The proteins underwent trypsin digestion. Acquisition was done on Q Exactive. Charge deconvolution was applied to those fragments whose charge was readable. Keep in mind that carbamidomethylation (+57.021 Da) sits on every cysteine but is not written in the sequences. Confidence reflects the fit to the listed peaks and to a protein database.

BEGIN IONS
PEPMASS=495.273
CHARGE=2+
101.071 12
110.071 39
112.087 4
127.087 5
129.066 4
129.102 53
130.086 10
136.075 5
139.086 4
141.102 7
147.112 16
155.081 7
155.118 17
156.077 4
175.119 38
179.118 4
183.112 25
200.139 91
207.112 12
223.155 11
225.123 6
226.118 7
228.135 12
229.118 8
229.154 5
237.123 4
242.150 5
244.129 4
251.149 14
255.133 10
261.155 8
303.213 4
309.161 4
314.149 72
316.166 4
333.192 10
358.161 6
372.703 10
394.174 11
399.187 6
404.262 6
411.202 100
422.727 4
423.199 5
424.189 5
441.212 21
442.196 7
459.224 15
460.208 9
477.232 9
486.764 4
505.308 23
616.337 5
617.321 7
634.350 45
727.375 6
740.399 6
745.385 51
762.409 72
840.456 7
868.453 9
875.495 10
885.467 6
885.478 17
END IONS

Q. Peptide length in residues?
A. A total of 8 residues.

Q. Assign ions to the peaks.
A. 101.071 (immonium Q), 112.087 (immonium R-NH3), 175.119 (y1), 200.139 (a2), 228.135 (b2), 303.213 (y2), 372.703 (y6-H2O(2+)), 404.262 (y3), 486.764 (parent-NH3(2+)), 505.308 (y4), 616.337 (y5-H2O), 617.321 (y5-NH3), 634.350 (y5), 745.385 (y6-NH3), 762.409 (y6), 875.495 (y7)

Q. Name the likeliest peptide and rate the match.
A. NLQETTKR [confident]

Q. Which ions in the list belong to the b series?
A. b2.

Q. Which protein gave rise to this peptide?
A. GrpE protein homolog (DASC09_047920, A0AAV5QRE9, Saccharomycopsis crataegensis), residues 105 to 112.

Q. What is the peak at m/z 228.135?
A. The ion observed at m/z 228.135 is b2. It represents the first 2 residues (NL), charge 1+.

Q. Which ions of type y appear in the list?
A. y1, y2, y3, y4, y5, y6 and y7.